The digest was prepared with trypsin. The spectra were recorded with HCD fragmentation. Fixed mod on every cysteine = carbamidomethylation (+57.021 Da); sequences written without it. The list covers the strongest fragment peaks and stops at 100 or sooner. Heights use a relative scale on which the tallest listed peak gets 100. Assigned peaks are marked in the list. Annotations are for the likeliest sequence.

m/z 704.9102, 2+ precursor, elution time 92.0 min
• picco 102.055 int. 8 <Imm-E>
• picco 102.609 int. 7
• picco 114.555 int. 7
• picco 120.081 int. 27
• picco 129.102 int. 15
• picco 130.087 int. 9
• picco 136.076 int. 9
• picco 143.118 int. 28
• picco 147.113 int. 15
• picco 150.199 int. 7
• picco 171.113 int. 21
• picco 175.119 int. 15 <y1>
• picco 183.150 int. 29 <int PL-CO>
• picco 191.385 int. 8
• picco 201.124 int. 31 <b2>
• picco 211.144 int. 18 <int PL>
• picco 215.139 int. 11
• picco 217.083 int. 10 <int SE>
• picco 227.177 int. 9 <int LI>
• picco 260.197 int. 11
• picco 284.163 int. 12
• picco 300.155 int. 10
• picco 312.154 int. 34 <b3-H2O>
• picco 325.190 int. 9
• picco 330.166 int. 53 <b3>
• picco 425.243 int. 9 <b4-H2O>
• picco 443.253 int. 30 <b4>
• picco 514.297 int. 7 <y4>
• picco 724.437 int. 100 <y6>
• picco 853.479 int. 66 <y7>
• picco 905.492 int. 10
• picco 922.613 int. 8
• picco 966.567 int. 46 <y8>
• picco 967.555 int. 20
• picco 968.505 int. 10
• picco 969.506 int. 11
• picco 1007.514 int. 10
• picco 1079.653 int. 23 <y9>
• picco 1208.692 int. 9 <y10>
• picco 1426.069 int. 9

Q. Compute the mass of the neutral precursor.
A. Mass (neutral) 1407.806 Da, computed as (m/z − 1.00728) × 2.

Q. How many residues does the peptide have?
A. 12 residues long.

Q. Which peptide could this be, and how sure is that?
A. LSELIQ[+0.9840]PLPLER
Probability: 0.90
Close rivals: -

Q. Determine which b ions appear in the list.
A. b2, b3 and b4.

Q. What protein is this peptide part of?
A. Kallikrein-6 (KLK6, Q92876), residues 118 to 129.

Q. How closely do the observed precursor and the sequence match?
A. The mass error is +6.0 ppm, as the calculated m/z is 704.9059.

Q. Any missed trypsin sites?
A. The peptide contains none.